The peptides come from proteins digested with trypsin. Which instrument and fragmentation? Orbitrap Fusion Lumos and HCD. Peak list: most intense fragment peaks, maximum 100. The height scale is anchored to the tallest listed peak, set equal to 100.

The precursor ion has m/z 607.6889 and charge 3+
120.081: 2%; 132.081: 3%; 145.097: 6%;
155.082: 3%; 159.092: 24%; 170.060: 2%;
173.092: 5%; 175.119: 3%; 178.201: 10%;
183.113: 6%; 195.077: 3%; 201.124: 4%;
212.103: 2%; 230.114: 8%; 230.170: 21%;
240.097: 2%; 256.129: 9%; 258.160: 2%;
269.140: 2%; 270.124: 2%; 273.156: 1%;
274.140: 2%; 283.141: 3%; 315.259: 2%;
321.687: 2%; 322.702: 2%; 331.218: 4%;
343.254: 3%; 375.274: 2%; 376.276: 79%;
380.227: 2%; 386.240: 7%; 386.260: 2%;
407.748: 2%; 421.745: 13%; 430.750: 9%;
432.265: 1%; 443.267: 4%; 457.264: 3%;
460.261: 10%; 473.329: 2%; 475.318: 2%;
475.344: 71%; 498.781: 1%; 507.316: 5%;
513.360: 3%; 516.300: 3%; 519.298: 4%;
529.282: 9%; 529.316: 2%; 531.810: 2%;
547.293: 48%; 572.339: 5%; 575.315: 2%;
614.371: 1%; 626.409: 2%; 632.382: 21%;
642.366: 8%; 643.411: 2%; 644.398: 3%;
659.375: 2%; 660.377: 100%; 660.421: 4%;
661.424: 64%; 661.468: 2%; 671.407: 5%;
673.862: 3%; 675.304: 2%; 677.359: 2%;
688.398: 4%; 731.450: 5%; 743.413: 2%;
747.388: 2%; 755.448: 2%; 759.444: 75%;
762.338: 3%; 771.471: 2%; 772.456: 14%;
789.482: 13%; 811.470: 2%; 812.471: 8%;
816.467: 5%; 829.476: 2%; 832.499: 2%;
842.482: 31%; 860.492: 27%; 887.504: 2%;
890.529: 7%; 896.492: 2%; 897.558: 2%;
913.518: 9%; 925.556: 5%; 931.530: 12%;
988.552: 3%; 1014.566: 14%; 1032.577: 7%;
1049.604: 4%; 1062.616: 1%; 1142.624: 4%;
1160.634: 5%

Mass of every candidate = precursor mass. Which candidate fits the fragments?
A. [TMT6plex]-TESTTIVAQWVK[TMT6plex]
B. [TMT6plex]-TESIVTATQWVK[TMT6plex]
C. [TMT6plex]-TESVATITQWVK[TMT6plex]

Final answer: B, [TMT6plex]-TESIVTATQWVK[TMT6plex].

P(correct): 0.99
What each peak is:
660.38,b4
376.28,y1
759.44,b5
475.34,y2
661.42,y3
547.29,b3
842.48,b6-H2O
860.49,b6
159.09,imm W
230.17,whole tag
632.38,a4
772.46,y4-NH3
1014.57,b8-H2O
789.48,y4
931.53,b7
460.26,b2
529.28,b3-H2O
256.13,int(TAT-H2O)
913.52,b7-H2O
642.37,b4-H2O
230.11,int(TQ)
890.53,y5
1032.58,b8
145.10,int(TA-CO)
183.11,int(SI-H2O)
1160.63,b9
731.45,a5
173.09,int(TA)
572.34,y8-H2O++
519.30,a3
1142.62,b9-H2O
331.22,b1
201.12,int(SI)
155.08,int(TA-H2O)
644.40,y3-NH3
322.70,y3-NH3++
771.47,y4-H2O
531.81,y7++
643.41,y3-H2O
212.10,int(TQ-H2O)
832.50,a6
274.14,int(TAT)
1062.62,y7
432.27,a2